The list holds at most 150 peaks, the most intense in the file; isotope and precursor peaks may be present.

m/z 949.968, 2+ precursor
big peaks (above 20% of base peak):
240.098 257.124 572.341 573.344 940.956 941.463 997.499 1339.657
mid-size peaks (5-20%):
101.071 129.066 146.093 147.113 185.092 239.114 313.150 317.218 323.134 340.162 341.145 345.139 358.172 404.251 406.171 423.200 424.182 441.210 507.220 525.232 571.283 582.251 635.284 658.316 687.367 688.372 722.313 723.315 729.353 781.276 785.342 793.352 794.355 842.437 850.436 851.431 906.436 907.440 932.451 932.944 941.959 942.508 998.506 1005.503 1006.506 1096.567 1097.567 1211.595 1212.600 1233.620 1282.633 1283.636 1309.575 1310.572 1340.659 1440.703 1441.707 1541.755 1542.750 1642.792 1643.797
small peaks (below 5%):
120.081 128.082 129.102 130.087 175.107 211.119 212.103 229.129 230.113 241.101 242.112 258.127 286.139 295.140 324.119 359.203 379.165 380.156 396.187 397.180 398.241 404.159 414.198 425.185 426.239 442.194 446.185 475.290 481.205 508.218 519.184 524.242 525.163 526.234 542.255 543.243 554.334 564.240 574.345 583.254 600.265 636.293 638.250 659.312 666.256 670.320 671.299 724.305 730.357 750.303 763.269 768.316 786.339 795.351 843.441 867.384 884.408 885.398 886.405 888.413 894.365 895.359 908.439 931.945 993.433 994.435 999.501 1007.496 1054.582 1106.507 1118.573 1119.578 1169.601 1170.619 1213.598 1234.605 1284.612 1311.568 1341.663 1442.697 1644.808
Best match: QQTTTGADVFYDPASGLK
Certainty: 90%
PTMs: none
Calculated monoisotopic mass: 1897.9058 Da
Intensity explained: 63%
Protein match: Uncharacterized protein (C7S16_6530, A0AAW9CSS3)
Species: Burkholderia thailandensis
Measured neutral mass: 1897.921 Da
Order taken from the database: G16-L17
Fragment assignments: 101.071: a1; 120.081: imm F; 129.066: internal-GA; 129.102: y1-H2O; 130.087: y1-NH3; 147.113: y1; 212.103: internal-QT-H2O; 229.129: a2; 230.113: internal-QT; 239.114: b2-H2O; 240.098: b2-NH3; 241.101: b2-NH3 isotope; 257.124: b2; 258.127: b2 isotope; 286.139: internal-ADV; 313.150: internal-PASG; 317.218: y3; 340.162: b3-H2O; 341.145: b3-NH3; 345.139: internal-TGAD; 358.172: b3; 404.251: y4; 441.210: b4-H2O; 442.194: b4-NH3; 475.290: y5; 525.232: internal-DVFY; 526.234: internal-DVFY isotope; 542.255: b5-H2O; 543.243: b5-NH3; 554.334: y6-H2O; 572.341: y6; 573.344: y6 isotope; 574.345: y6 2nd isotope; 600.265: b6-NH3; 671.299: b7-NH3; 687.367: y7; 688.372: y7 isotope; 785.342: b8-H2O; 786.339: b8-H2O isotope; 850.436: y8; 884.408: b9-H2O; 885.398: b9-NH3; 886.405: b9-NH3 isotope; 940.956: precursor-H2O 2+; 941.463: precursor-H2O 2+ isotope; 941.959: precursor-H2O 2+ 2nd isotope; 997.499: y9; 998.506: y9 isotope; 999.501: y9 2nd isotope; 1096.567: y10; 1097.567: y10 isotope; 1211.595: y11; 1212.600: y11 isotope; 1213.598: y11 2nd isotope; 1282.633: y12; 1283.636: y12 isotope; 1309.575: b12-H2O; 1310.572: b12-H2O isotope; 1311.568: b12-H2O 2nd isotope; 1339.657: y13; 1340.659: y13 isotope; 1341.663: y13 2nd isotope; 1440.703: y14; 1441.707: y14 isotope; 1541.755: y15; 1542.750: y15 isotope; 1642.792: y16; 1643.797: y16 isotope; 1644.808: y16 2nd isotope

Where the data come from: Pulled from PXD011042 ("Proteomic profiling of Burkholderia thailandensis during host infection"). Organisms in this study: Homo sapiens and Burkholderia thailandensis. Sample details: extract: total lysate (input); fraction: gel band 9. Protein digestion was performed with trypsin. The measurements were made on Q Exactive.